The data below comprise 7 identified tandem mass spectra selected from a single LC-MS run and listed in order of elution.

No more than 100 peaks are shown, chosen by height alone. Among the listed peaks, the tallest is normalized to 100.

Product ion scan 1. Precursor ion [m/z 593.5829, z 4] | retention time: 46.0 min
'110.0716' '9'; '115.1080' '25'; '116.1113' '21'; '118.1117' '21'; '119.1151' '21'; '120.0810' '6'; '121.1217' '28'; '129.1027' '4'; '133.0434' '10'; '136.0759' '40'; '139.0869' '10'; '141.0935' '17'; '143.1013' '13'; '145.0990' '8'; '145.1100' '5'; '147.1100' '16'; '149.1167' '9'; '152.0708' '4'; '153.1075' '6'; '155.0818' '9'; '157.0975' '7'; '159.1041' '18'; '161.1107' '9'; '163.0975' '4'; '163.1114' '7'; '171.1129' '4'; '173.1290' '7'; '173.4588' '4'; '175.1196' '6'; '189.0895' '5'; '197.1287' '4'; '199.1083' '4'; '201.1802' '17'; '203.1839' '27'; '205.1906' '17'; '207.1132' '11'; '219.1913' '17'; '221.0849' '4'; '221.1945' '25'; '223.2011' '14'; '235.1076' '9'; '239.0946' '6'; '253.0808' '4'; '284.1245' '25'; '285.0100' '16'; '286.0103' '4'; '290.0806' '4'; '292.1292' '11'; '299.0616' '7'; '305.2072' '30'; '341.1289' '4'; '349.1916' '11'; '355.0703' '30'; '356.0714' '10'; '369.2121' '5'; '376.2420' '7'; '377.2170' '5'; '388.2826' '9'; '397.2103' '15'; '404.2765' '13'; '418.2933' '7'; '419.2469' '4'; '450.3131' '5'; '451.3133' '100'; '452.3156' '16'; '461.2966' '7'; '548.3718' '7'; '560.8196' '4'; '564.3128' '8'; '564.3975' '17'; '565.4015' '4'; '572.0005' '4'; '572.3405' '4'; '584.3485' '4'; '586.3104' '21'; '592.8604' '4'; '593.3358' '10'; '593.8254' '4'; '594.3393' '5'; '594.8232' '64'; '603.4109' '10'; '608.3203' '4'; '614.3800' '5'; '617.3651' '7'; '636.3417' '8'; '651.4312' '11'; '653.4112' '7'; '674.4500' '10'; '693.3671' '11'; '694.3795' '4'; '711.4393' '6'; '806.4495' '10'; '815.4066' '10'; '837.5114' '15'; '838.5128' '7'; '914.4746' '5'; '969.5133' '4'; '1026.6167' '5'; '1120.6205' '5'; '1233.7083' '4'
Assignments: 451.3133 (y_1), 136.0759 (Y immonium), 121.1217 (reporter), 115.1080 (reporter), 284.1245 (PGE internal), 116.1113 (reporter), 118.1117 (reporter), 119.1151 (reporter), 564.3975 (y_2), 452.3156 (y_1 13C), 837.5114 (b_5), 207.1132 (a_2), 651.4312 (y_3), 292.1292 (b_3), 133.0434 (C(cam) immonium), 674.4500 (AGLK(itraq8) internal), 603.4109 (GLK(itraq8) internal), 235.1076 (b_2), 838.5128 (b_5 13C), 617.3651 (b_9++), 1120.6205 (b_8), 1233.7083 (b_9), 560.8196 (b_8++), 565.4015 (y_2 13C)
Putative IDs:
1) YAGLK(itraq8)PGELPTC(cam)ESLK(itraq8): 0.99
Precursor mass error: -2.3 ppm
Share of listed intensity explained: 37%

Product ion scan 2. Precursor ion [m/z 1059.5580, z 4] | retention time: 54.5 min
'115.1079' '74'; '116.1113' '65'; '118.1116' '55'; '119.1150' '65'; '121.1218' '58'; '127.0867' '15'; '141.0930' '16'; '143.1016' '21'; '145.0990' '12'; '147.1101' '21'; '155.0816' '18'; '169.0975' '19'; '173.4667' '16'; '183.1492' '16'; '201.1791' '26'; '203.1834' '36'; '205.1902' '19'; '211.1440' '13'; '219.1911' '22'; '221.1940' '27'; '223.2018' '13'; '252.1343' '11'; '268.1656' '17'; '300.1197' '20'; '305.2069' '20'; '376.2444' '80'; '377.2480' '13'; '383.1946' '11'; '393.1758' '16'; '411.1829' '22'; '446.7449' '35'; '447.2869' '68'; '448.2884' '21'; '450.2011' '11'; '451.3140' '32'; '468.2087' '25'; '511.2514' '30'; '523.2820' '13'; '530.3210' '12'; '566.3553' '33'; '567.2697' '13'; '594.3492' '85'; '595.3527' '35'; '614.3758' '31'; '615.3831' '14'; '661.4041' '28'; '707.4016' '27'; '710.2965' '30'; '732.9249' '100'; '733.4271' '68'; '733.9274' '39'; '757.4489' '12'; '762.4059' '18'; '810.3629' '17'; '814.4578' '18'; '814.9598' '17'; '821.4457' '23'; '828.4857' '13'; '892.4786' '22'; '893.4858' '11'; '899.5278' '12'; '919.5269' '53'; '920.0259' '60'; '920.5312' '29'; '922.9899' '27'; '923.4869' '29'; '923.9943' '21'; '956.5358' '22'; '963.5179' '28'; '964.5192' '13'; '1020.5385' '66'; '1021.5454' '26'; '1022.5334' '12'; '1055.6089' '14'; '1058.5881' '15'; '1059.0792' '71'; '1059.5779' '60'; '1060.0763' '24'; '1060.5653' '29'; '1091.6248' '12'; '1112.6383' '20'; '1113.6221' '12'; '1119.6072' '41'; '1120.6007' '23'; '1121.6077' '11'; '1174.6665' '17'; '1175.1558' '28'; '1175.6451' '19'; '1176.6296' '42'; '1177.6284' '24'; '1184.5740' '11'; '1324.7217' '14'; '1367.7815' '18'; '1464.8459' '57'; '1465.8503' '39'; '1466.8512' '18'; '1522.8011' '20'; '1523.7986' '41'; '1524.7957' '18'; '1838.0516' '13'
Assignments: 732.9249 (y_11++), 376.2444 (b_1), 115.1079 (reporter), 733.4271 (y_11++ 13C), 1020.5385 (b_8), 119.1150 (reporter), 116.1113 (reporter), 920.0259 (y_14++ 13C), 121.1218 (reporter), 1464.8459 (y_11), 118.1116 (reporter), 919.5269 (y_14++), 1176.6296 (b_10), 1119.6072 (b_9), 1523.7986 (b_14-CH4SO 13C), 1465.8503 (y_11 13C), 733.9274 (y_11++ 13C2), 451.3140 (y_1), 511.2514 (PAVAGD internal), 920.5312 (y_14++ 13C2), 963.5179 (b_7), 661.4041 (y_3-H2O), 707.4016 (b_4), 1021.5454 (b_8 13C), 468.2087 (PSDPA internal), 1177.6284 (b_10 13C), 1120.6007 (b_9 13C), 821.4457 (b_5), 892.4786 (b_6), 956.5358 (b_8-CH4SO), 411.1829 (PPSE internal), 1522.8011 (b_14-CH4SO), 300.1197 (PSD internal), 814.4578 (y_12++), 1466.8512 (y_11 13C2), 1524.7957 (b_14-CH4SO 13C2), 1367.7815 (y_10), 1174.6665 (y_20++), 814.9598 (y_12++ 13C), 268.1656 (PAV internal), 1055.6089 (b_9-CH4SO), 964.5192 (b_7 13C), 828.4857 (b_6-CH4SO), 377.2480 (b_1 13C), 523.2820 (b_2), 1838.0516 (y_14), 757.4489 (b_5-CH4SO), 530.3210 (b_3-CH4SO), 893.4858 (b_6 13C), 252.1343 (GPP internal), 1121.6077 (b_9 13C2)
Putative IDs:
1) (itraq8)-AM(ox)AINAAGVGPPSEPSDPAVAGDPIYPPGPPSRPEVK(itraq8) at M+2: 0.99
Share of listed intensity explained: 58%

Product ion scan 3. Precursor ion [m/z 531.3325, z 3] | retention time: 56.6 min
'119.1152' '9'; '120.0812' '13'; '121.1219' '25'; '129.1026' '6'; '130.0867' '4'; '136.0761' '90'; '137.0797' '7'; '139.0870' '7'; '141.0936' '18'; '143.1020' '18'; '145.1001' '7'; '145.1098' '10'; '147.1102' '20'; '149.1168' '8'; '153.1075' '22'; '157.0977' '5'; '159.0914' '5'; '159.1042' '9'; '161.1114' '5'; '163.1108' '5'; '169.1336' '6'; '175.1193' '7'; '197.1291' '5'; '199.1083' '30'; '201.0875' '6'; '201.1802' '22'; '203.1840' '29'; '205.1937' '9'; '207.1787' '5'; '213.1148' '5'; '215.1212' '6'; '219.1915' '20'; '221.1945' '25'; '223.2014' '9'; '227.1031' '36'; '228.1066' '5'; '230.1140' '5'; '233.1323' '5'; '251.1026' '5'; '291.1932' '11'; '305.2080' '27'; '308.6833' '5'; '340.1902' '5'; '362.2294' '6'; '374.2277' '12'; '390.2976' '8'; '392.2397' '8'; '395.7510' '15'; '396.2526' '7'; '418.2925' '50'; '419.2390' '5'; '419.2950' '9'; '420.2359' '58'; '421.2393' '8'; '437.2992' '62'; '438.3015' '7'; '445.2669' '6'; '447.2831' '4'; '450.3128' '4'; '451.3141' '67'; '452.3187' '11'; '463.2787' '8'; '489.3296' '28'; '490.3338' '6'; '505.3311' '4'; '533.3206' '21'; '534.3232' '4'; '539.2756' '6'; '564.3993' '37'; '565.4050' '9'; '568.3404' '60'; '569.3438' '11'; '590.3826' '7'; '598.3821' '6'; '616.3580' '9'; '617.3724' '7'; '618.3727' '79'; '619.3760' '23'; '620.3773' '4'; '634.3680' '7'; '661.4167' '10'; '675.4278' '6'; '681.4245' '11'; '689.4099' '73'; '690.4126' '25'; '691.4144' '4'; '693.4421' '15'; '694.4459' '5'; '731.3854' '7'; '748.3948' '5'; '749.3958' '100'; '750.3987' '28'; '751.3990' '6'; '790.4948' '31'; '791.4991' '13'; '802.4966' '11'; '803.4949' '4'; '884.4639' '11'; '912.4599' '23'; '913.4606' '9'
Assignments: 618.3727 (b_3), 689.4099 (b_4), 451.3141 (y_1), 418.2925 (b_1), 564.3993 (y_2), 790.4948 (y_4), 489.3296 (b_2), 121.1219 (reporter), 690.4126 (b_4 13C), 619.3760 (b_3 13C), 693.4421 (y_3), 395.7510 (y_4++), 791.4991 (y_4 13C), 452.3187 (y_1 13C), 802.4966 (b_5), 661.4167 (a_4), 419.2950 (b_1 13C), 119.1152 (reporter), 565.4050 (y_2 13C), 390.2976 (a_1), 396.2526 (y_4++ 13C), 590.3826 (a_3), 675.4278 (y_3-H2O), 490.3338 (b_2 13C), 694.4459 (y_3 13C), 803.4949 (b_5 13C), 691.4144 (b_4 13C2), 620.3773 (b_3 13C2)
Putative IDs:
1) (itraq8)-IAEAIPELK(itraq8): 0.99
Precursor mass error: -3.1 ppm
Share of listed intensity explained: 36%
Cleavage: one end was not made by the enzyme

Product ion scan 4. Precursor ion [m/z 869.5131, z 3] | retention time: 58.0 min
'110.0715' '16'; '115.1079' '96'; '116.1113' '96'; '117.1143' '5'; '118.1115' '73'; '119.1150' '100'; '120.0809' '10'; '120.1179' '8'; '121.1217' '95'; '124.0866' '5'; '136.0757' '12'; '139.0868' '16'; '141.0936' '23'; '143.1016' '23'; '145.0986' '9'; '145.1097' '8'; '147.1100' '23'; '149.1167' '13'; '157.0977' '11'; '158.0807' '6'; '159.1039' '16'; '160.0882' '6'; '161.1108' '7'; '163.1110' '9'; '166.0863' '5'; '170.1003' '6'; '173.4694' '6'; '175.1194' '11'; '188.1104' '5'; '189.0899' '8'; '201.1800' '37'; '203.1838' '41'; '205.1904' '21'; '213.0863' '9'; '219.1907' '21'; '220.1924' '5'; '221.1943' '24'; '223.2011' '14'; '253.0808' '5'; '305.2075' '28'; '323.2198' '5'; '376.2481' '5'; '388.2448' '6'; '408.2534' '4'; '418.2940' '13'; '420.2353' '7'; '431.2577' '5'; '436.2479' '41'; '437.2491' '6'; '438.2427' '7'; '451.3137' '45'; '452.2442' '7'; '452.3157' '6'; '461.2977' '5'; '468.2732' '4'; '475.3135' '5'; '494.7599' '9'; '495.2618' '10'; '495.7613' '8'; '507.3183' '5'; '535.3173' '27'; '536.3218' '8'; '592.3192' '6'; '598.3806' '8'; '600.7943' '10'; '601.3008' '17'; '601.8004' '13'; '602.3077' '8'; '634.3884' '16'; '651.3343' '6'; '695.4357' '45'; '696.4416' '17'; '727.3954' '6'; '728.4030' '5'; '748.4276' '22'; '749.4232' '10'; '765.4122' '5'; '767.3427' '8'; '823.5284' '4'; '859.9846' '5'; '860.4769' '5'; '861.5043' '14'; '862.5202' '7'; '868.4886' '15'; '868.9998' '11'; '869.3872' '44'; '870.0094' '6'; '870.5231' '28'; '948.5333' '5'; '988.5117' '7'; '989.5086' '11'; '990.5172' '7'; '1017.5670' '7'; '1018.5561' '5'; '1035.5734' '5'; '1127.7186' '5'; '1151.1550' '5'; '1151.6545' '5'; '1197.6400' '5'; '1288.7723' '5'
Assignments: 119.1150 (reporter), 116.1113 (reporter), 115.1079 (reporter), 121.1217 (reporter), 118.1115 (reporter), 451.3137 (y_1), 695.4357 (y_3), 436.2479 (b_1), 305.2075 (whole tag), 535.3173 (b_2), 748.4276 (b_4), 696.4416 (y_3 13C), 634.3884 (b_3), 861.5043 (b_5), 598.3806 (y_2), 120.1179 (reporter), 536.3218 (b_2 13C), 1017.5670 (b_7-H2O), 452.3157 (y_1 13C), 437.2491 (b_1 13C), 948.5333 (b_6), 507.3183 (a_2), 117.1143 (reporter), 1127.7186 (y_4), 1035.5734 (b_7), 1018.5561 (b_7-NH3), 408.2534 (a_1)
Putative IDs:
1) (itraq8)-MVVNISSIC(cam)AVK(itraq8)PFK(itraq8) at M+1: 0.99
Share of listed intensity explained: 50%

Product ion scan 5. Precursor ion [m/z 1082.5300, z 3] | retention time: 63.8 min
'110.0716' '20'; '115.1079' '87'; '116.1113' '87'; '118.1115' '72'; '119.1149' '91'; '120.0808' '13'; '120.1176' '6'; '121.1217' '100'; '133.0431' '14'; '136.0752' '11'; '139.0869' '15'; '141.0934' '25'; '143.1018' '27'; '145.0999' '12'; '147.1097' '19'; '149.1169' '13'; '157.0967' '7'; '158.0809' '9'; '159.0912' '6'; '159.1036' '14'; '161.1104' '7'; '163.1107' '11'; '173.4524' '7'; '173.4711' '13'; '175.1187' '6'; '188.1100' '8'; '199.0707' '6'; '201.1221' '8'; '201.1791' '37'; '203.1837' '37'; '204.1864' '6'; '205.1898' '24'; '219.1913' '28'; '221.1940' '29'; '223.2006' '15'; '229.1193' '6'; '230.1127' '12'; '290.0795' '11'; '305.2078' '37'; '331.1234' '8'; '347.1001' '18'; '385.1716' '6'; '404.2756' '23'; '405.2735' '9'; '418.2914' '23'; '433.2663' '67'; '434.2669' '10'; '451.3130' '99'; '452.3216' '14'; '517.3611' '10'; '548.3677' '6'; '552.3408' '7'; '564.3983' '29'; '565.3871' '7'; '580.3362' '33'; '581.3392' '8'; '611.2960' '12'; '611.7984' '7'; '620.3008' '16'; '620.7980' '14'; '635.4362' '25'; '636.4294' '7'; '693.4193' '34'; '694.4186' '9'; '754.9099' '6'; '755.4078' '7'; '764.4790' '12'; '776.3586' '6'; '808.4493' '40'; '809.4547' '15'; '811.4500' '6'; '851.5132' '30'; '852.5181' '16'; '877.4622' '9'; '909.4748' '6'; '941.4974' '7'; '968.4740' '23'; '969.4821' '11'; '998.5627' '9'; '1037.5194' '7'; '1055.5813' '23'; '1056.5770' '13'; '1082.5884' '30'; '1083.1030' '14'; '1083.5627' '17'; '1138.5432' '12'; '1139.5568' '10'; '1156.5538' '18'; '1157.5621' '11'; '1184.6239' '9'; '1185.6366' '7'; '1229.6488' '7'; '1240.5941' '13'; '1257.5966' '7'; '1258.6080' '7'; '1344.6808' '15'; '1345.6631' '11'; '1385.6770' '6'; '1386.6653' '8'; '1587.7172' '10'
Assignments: 121.1217 (reporter), 451.3130 (y_1), 119.1149 (reporter), 116.1113 (reporter), 115.1079 (reporter), 118.1115 (reporter), 433.2663 (b_1), 808.4493 (b_4), 693.4193 (b_3), 580.3362 (b_2), 851.5132 (y_5), 564.3983 (y_2), 635.4362 (y_3), 1055.5813 (y_7), 968.4740 (b_5), 1156.5538 (b_7), 347.1001 (C(cam)EG internal), 852.5181 (y_5 13C), 1344.6808 (y_9), 809.4547 (b_4 13C), 133.0431 (C(cam) immonium), 1056.5770 (y_7 13C), 1240.5941 (b_8-NH3), 1138.5432 (b_7-H2O), 764.4790 (y_4), 969.4821 (b_5 13C), 1157.5621 (b_7 13C), 434.2669 (b_1 13C), 1587.7172 (b_11), 694.4186 (b_3 13C), 405.2735 (a_1), 1184.6239 (y_8), 998.5627 (y_6), 581.3392 (b_2 13C), 331.1234 (QSD internal), 1258.6080 (b_8 13C), 1257.5966 (b_8), 1185.6366 (y_8 13C), 552.3408 (a_2), 120.1176 (reporter), 1385.6770 (b_9)
Putative IDs:
1) (itraq8)-QFLDC(cam)STTQSDLSLC(cam)EGFSEALK(itraq8) at M+1: 0.99
Share of listed intensity explained: 58%

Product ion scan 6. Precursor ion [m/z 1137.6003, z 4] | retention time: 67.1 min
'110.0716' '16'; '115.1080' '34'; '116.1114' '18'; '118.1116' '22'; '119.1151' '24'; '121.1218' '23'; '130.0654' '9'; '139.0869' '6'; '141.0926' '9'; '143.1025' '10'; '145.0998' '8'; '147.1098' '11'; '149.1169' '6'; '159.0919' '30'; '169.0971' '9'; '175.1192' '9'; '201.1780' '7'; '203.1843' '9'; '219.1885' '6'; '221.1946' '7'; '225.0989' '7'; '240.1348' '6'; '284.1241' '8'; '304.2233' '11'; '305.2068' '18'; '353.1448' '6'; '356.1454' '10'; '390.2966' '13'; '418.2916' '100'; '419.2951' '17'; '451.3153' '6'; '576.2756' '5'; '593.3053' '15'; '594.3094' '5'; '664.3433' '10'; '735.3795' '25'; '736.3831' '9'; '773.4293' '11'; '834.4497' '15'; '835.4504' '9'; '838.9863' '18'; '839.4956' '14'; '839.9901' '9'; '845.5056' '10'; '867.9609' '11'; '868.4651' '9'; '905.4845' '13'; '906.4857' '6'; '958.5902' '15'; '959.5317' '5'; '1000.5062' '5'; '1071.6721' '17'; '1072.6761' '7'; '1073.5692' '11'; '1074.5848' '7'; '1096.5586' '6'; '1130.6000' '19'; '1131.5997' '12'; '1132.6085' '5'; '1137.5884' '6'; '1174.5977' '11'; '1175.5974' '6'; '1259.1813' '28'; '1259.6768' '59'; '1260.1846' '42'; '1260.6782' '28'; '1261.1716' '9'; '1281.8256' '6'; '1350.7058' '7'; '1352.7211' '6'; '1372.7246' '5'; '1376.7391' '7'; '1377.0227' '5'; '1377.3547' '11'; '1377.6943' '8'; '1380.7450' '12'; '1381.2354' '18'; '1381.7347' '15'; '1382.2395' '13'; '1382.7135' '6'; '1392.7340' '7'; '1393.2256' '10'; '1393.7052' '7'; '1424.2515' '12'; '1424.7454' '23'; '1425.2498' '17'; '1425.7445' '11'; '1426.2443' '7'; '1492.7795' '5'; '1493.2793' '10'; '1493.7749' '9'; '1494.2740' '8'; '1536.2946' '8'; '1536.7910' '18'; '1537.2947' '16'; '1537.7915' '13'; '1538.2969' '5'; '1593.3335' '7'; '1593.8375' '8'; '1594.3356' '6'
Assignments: 418.2916 (b_1), 1259.6768 (y_25++ 13C), 1260.1846 (y_25++ 13C2), 115.1080 (reporter), 159.0919 (W immonium), 1259.1813 (y_25++), 1260.6782 (y_25++ 13C3), 735.3795 (y_7), 119.1151 (reporter), 1424.7454 (y_28++ 13C), 121.1218 (reporter), 118.1116 (reporter), 1130.6000 (y_12), 1536.7910 (y_30++ 13C), 1381.2354 (y_27++ 13C), 116.1114 (reporter), 1425.2498 (y_28++ 13C2), 419.2951 (b_1 13C), 110.0716 (H immonium), 1537.2947 (y_30++ 13C2), 1381.7347 (y_27++ 13C2), 593.3053 (y_5), 834.4497 (y_8), 390.2966 (a_1), 1537.7915 (y_30++ 13C3), 1382.2395 (y_27++ 13C3), 905.4845 (y_9), 1380.7450 (y_27++), 1424.2515 (y_28++), 1131.5997 (y_12 13C), 773.4293 (b_4), 1425.7445 (y_28++ 13C3), 1174.5977 (b_7), 1073.5692 (y_11), 867.9609 (y_18++), 1493.2793 (y_29++ 13C), 664.3433 (y_6), 356.1454 (PEE internal), 1493.7749 (y_29++ 13C2), 175.1192 (y_1), 736.3831 (y_7 13C), 169.0971 (PA internal), 835.4504 (y_8 13C), 868.4651 (y_18++ 13C), 1494.2740 (y_29++ 13C3), 284.1241 (EGP internal), 1536.2946 (y_30++), 225.0989 (SH internal), 1175.5974 (b_7 13C), 240.1348 (PAA internal), 906.4857 (y_9 13C), 1372.7246 (y_14), 594.3094 (y_5 13C), 1492.7795 (y_29++), 1132.6085 (y_12 13C2), 576.2756 (y_5-NH3)
Putative IDs:
1) (itraq8)-LPEEWSQWLSHSGWPGYVRPLPPPAIEGPAAVAAPAYSR at M+3: 0.90
Share of listed intensity explained: 71%

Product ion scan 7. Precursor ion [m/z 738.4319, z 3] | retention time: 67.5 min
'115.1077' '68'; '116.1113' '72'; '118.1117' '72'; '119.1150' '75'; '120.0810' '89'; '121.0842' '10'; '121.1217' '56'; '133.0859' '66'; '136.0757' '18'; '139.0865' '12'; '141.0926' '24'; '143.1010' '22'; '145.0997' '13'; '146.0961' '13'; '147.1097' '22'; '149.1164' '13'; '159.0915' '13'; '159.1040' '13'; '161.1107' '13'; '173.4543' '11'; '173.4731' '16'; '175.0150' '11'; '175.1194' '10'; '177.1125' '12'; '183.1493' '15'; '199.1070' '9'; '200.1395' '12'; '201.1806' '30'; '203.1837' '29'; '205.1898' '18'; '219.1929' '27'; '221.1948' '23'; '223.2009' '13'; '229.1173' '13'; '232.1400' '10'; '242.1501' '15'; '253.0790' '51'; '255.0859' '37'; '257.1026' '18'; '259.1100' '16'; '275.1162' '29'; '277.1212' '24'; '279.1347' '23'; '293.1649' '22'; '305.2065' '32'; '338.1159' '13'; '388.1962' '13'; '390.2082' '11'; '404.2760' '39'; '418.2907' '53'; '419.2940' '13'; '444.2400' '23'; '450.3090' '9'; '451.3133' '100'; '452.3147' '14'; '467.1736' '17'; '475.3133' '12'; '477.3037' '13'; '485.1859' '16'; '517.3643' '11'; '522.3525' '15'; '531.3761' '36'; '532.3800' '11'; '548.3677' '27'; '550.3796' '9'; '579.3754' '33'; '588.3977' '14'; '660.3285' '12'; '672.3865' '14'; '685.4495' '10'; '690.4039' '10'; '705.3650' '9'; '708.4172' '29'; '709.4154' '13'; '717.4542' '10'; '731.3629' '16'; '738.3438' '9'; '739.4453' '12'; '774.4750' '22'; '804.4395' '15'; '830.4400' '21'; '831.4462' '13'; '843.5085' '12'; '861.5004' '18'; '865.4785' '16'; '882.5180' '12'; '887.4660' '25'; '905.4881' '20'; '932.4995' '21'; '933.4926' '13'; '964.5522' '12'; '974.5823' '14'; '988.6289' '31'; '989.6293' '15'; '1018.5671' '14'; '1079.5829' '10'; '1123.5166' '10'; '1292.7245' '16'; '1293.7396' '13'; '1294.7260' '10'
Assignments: 451.3133 (y_1), 119.1150 (reporter), 116.1113 (reporter), 118.1117 (reporter), 115.1077 (reporter), 121.1217 (reporter), 418.2907 (b_1), 531.3761 (b_2), 579.3754 (y_3), 708.4172 (y_4), 774.4750 (b_4), 861.5004 (b_5), 1292.7245 (b_10), 522.3525 (y_2), 452.3147 (y_1 13C), 974.5823 (b_6), 419.2940 (b_1 13C), 709.4154 (y_4 13C), 159.0915 (W immonium), 843.5085 (b_5-H2O), 532.3800 (b_2 13C), 717.4542 (b_3), 690.4039 (y_4-H2O)
Putative IDs:
1) (itraq8)-LLWGSLFGGGLVEGAK(itraq8) at M+1: 0.99
Share of listed intensity explained: 35%

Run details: Sample: Sus scrofa domesticus. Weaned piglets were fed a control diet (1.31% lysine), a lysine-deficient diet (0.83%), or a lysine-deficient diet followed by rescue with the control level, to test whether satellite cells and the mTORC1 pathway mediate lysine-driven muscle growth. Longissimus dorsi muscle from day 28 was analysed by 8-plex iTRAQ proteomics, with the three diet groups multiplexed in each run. enzyme=trypsin. Which instrument and fragmentation? Orbitrap Fusion and HCD.